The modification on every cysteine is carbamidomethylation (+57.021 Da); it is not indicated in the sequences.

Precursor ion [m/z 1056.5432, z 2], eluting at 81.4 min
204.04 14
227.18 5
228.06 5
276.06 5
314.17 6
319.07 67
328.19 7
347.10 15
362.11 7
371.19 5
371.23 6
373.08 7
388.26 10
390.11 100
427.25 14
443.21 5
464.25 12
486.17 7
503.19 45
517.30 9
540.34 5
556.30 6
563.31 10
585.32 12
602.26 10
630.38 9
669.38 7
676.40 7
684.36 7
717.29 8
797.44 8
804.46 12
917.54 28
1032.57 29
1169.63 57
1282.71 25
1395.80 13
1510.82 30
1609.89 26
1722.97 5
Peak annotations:
464.25	y(4)
563.31	y(5)
676.40	y(6)
804.46	y(7)
917.54	y(8)
1032.57	y(9)
1169.63	y(10)
585.32	y(10)^2+
1282.71	y(11)
1395.80	y(12)
1510.82	y(13)
1609.89	y(14)
1722.97	y(15)
204.04	b(1)
319.07	b(2)
390.11	b(3)
503.19	b(4)
602.26	b(5)
717.29	b(6)
362.11	a(3)
227.18	internal LI
328.19	internal IVD
Peptide call: [+43.0058]-CDAIVDLIHDIQIVSTTR (very strong)
Precursor error: +1.8 ppm | Bonds covered: 14 of 17 | Observed mass: 2111.072 Da

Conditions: Species sampled: Homo sapiens. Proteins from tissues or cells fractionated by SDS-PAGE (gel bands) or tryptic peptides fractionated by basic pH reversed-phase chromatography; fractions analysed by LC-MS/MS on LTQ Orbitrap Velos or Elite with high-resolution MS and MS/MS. Proteolysis was carried out with trypsin. The spectra were recorded with HCD fragmentation.